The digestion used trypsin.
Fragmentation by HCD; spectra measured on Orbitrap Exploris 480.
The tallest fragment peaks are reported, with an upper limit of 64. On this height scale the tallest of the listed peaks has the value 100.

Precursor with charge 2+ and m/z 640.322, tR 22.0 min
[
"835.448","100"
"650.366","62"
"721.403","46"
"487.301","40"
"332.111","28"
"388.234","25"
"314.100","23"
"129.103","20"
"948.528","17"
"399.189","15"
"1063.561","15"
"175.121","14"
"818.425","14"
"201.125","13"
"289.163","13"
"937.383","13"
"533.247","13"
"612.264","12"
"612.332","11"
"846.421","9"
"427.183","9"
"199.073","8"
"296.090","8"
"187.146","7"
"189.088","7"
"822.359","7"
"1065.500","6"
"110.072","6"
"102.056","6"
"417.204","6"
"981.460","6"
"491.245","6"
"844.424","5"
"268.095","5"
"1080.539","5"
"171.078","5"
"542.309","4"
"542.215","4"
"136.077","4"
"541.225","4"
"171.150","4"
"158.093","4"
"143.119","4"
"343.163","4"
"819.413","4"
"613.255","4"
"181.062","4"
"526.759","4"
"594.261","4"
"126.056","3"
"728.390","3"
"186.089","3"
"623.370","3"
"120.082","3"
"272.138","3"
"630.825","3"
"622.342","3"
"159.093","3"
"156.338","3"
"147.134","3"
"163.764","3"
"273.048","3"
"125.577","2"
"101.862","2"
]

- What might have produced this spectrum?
  ESDINAYVVNR - almost certain, 99%

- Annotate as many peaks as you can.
  a1 at 102.056 | Imm-Y at 136.077 | y1-NH3 at 158.093 | y1 at 175.121 | internal NA at 186.089 | a2 at 189.088 | b2-H2O at 199.073 | y2-NH3 at 272.138 | y2 at 289.163 | b3-H2O at 314.100 | b3 at 332.111 | internal DIN at 343.163 | y3 at 388.234 | b4-H2O at 427.183 | y4 at 487.301 | b5-H2O at 541.225 | b5-NH3 at 542.215 | b6-H2O at 612.264 | b6-NH3 at 613.255 | y5 at 650.366 | y6 at 721.403 | y7-NH3 at 818.425 | y7 at 835.448 | y8 at 948.528 | y9 at 1063.561

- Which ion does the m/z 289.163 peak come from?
  It is y2 at m/z 289.163: the last 2 residues (NR), charge 1+.